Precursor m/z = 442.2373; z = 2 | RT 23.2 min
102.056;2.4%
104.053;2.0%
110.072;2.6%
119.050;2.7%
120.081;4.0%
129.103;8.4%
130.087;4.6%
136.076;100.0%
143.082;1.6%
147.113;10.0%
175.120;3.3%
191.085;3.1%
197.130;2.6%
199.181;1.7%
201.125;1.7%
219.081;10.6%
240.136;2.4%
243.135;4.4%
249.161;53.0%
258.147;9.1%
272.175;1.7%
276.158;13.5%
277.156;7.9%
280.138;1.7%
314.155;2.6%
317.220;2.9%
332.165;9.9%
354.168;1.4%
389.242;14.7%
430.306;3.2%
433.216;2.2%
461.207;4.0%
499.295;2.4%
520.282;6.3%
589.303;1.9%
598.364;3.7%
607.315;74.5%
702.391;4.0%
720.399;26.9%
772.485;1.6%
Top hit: YLSMLEK
Conf.: high, 99%
Other candidates: nothing close
Molecular formula: C40H66N8O12S; Calculated mass: 882.4521 Da; Error: +9.0 ppm; Intensity explained: 90%; From protein: AP endonuclease, family 2 (MMP1549, Q6LX05); Position in protein: 262-268; Species: Methanococcus maripaludis
Assigned peaks:
mz,ion
102.056,immonium E
104.053,immonium M
129.103,y1-18
130.087,y1-17
136.076,immonium Y
147.113,y1
191.085,int SM-28
201.125,int LS
219.081,int SM
243.135,int LE
249.161,a2
258.147,y2-18
276.158,y2
277.156,b2
314.155,int LSM-18
332.165,int LSM
389.242,y3
461.207,int SMLE
520.282,y4
589.303,y5-18
607.315,y5
702.391,y6-18
720.399,y6

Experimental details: Organisms in this study: Nitratidesulfovibrio vulgaris str. Hildenborough and Methanococcus maripaludis S2. The study examines how membrane proteins change when the methanogenic archaeon Methanococcus maripaludis grows in syntrophic coculture with the bacterium Desulfovibrio vulgaris. Monocultures of each partner and cocultures were grown anaerobically in CCMA medium to stationary phase, in 5 biological replicates each, and analysed by label-free proteomics. Sample details: material: whole cells; medium: CCMA medium, anaerobic, 37 °C; time: stationary phase. Digestion of the proteins employed trypsin. The spectra come from Orbitrap Exploris 480, and fragmentation was by HCD.